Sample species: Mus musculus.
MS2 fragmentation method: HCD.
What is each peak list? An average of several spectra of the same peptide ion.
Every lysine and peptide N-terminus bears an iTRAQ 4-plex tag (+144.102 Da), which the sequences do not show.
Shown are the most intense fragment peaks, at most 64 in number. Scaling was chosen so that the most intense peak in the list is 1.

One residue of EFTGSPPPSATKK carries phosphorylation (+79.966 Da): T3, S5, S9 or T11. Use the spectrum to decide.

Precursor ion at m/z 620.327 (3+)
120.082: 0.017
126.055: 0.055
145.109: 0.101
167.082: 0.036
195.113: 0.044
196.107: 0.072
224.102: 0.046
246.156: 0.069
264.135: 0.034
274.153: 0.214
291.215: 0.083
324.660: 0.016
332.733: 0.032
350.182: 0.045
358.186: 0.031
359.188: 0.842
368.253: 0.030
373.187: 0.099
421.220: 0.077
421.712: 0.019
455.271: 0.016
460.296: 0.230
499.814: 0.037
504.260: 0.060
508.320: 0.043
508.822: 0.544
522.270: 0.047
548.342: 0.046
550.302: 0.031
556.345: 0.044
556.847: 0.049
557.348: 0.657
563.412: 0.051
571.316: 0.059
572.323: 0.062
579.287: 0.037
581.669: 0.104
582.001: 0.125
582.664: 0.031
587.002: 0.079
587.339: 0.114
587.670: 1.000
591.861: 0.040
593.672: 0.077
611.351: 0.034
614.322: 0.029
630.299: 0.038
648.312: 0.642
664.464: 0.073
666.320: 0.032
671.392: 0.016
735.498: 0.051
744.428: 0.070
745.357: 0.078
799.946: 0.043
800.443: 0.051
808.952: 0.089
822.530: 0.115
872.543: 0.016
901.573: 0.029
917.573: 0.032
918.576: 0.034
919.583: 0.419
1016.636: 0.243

Agreement with b_3 at 522.270 and b_4 at 579.287 is found for S5 but not for T3. When tested against y_7++ at 508.822, y_8++ at 557.348 and y_6 at 919.583, the placement at S5 holds and the placement at S9 does not. Compatible with y_7++ at 508.822, y_8++ at 557.348 and y_6 at 919.583: S5. Not compatible: T11. The answer is S5, corresponding to EFTGS(+79.97)PPPSATKK.

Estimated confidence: 0.99
Labelled peaks: 291.215 is y_1; 563.412 is y_2; 664.464 is y_3; 332.733 is y_3++; 735.498 is y_4; 368.253 is y_4++; 822.530 is y_5; 919.583 is y_6; 460.296 is y_6++; 1016.636 is y_7; 508.822 is y_7++; 557.348 is y_8++; 274.153 is b_1; 421.220 is b_2; 522.270 is b_3; 579.287 is b_4; 901.573 is y_6-H2O; 499.814 is y_7-H2O++; 548.342 is y_8-H2O++; 591.861 is y_9-H3PO4++; 744.428 is y_12-H3PO4++; 504.260 is b_3-H2O; 648.312 is b_5-H3PO4; 246.156 is a_1; 587.670 is p-H3PO4+++; 614.322 is p-H2O+++; 195.113 is int(PP); 120.082 is imm. F; 145.109 is intact tag